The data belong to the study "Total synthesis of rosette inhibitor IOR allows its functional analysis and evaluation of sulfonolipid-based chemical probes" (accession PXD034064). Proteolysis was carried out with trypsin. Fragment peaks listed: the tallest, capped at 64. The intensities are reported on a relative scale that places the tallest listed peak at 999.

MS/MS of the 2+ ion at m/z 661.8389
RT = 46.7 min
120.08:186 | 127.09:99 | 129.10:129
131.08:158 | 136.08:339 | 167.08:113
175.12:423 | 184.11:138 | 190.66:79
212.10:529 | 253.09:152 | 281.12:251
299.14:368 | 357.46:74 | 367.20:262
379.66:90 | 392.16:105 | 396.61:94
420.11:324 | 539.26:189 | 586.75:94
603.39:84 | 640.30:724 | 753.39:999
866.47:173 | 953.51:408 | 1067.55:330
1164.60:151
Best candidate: GTPNSIITSYNR
Posterior probability: 99%
Next best: -
Elemental formula: C56H91N17O20
Monoisotopic mass: 1321.6626 Da
Intensity explained: 73%
Cleavages seen: 8 of 11
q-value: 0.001
From protein: Aconitate hydratase, mitochondrial (PTSG_09116, F2UMS1)
Protein positions: 461-472
Taxon: Salpingoeca rosetta
Precursor neutral mass: 1321.663 Da
Residues the ladder does not order: G1-T2, S9-N11
Fragment ions:
120.08:186 = ? | 127.09:99 = ? | 129.10:129 = ?
131.08:158 = a2 | 136.08:339 = immonium Y | 167.08:113 = ?
175.12:423 = y1 | 184.11:138 = PN-CO internal | 190.66:79 = ?
212.10:529 = PN internal | 253.09:152 = ? | 281.12:251 = PNS-H2O internal
299.14:368 = PNS internal | 357.46:74 = ? | 367.20:262 = ?
379.66:90 = ? | 392.16:105 = ? | 396.61:94 = ?
420.11:324 = ? | 539.26:189 = y4 | 586.75:94 = ?
603.39:84 = ? | 640.30:724 = y5 | 753.39:999 = y6
866.47:173 = y7 | 953.51:408 = y8 | 1067.55:330 = y9
1164.60:151 = y10